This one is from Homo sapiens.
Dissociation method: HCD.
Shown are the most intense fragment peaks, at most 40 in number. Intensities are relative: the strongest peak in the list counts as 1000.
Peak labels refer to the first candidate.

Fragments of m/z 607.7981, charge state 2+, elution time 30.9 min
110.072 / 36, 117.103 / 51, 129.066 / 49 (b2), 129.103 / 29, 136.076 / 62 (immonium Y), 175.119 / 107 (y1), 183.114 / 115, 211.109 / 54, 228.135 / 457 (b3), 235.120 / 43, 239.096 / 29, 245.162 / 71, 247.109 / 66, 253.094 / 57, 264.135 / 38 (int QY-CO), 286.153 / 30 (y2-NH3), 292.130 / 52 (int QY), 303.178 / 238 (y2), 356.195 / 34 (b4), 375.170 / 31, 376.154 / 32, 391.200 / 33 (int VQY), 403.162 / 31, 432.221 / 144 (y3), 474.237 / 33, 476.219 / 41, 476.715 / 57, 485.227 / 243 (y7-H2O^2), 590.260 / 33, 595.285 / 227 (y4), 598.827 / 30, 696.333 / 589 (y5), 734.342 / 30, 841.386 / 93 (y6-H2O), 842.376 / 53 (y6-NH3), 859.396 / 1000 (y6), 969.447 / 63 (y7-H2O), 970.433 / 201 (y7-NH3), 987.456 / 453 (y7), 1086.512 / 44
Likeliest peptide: GAVQYTYEQR
Estimated confidence: 0.99
Molecular formula: C53H79N15O18
Precursor mass error: +7.3 ppm
Bond coverage: 8 of 9
From protein: Vitrin (VIT, Q6UXI7)
Residues: 535-544
Taxon: Homo sapiens
Neutral mass: 1213.582 Da